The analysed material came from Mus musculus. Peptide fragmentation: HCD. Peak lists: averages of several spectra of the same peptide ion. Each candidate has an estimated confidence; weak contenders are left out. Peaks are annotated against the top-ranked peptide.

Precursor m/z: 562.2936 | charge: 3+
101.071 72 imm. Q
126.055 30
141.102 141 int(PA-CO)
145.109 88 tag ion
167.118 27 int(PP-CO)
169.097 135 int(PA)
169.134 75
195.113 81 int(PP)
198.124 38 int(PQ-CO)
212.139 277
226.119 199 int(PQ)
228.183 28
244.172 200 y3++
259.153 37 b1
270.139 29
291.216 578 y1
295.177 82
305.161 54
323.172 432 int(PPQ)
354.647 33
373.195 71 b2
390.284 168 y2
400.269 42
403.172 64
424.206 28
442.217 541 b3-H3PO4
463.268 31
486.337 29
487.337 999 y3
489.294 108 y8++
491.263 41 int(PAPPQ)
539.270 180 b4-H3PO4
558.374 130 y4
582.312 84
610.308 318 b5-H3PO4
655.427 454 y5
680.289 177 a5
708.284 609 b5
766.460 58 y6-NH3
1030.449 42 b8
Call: (itraq4)-NNS(ph)PAPPQPAPVK(itraq4) (99%)
Modifications: an iTRAQ 4-plex tag on the N-terminus, phosphorylation on S3 and an iTRAQ 4-plex tag on K13
Elemental formula: C66[13C]6H118N19[15N]2O23P
Theoretical neutral mass: 1683.8589 Da